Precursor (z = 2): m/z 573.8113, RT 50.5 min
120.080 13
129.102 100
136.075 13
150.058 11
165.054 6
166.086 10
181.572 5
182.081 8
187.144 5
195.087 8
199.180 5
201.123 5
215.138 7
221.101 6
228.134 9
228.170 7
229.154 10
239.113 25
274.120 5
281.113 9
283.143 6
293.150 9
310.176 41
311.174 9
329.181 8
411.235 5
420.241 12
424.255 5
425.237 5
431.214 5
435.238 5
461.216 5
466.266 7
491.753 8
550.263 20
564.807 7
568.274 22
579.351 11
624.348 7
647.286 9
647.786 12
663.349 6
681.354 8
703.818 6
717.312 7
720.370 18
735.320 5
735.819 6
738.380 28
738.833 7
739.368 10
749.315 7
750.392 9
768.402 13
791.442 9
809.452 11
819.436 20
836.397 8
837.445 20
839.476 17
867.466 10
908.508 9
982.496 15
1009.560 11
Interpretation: HTTIDIGVKY
P(correct): 99%
Molecular formula: C52H83N13O16
Theoretical neutral mass: 1145.6081 Da
Error: -0.0 ppm
Source protein: Calponin-3 (CNN3, Q15417)
Species: Homo sapiens
Stretches of unproven order: T3-D5
Fragment ions:
310.176 → y2
738.380 → b7
239.113 → b2
568.274 → b5
819.436 → b8-H2O
837.445 → b8
550.263 → b5-H2O
720.370 → b7-H2O
136.075 → immonium Y
1009.560 → y9
809.452 → a8
579.351 → y5
293.150 → y2-NH3
908.508 → y8
681.354 → b6
182.081 → y1
466.266 → y4
564.807 → parent-H2O^2+
221.101 → b2-H2O
663.349 → b6-H2O
431.214 → int(TTID)
435.238 → b4-H2O

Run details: In terms of species, the sample is from Homo sapiens. Peptides were generated by digestion with chymotrypsin. Acquisition: HCD on Orbitrap Eclipse.